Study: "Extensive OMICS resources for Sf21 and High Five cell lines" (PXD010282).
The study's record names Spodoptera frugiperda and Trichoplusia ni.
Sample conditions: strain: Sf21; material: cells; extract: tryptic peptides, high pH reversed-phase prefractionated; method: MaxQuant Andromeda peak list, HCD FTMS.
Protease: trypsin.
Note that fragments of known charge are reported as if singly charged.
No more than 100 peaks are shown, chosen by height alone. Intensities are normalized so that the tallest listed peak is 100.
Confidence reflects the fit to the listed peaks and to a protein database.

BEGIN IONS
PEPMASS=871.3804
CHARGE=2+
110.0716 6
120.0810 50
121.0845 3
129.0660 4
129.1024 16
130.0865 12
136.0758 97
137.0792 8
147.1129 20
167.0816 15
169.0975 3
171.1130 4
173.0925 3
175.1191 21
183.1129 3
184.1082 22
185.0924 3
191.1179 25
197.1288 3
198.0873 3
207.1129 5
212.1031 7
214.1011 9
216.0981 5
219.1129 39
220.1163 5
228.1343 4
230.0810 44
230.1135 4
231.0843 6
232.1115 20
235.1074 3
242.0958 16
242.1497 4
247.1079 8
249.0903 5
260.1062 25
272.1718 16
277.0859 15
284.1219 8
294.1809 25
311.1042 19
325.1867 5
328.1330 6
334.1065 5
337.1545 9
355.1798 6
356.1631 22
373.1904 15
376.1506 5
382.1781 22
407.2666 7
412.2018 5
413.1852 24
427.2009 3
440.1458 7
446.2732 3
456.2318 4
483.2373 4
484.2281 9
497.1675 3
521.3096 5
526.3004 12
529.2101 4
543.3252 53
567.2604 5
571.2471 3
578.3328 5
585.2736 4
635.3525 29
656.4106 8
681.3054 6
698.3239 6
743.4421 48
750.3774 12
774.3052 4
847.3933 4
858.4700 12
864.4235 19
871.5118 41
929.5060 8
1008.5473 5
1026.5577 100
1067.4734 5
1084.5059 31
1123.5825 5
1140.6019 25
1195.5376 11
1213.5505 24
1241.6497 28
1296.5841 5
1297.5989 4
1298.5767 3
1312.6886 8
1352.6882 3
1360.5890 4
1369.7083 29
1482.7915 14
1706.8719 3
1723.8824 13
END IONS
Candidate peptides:
- FAYM(+15.99)EGYNDGGNLFK (prob. 0.99)
Chemical formula: C79H108N18O25S | Calculated monoisotopic mass: 1740.7454 Da | Bond coverage: 12 of 14 | Measured neutral mass: 1740.746 Da | Order not shown by the fragments: F1-A2, G6-Y7
Assignments:
136.0758	imm Y
120.0810	imm F
219.1129	b2
1084.5059	y10
635.3525	y6
294.1809	y2
191.1179	a2
1213.5505	y11
382.1781	b3
147.1129	y1
864.4235	y8
129.1024	y1-H2O
750.3774	y7
130.0865	y1-NH3
1195.5376	y11-H2O
137.0792	imm Y+i
440.1458	internal-YM(+15.99)E
407.2666	y3
521.3096	y4
1296.5841	y12-CH4SO
1067.4734	y10-NH3
220.1163	b2+i
334.1065	internal-M(+15.99)EG
578.3328	y5
1360.5890	y12
529.2101	b4
847.3933	y8-NH3
121.0845	imm F+i
497.1675	internal-YM(+15.99)EG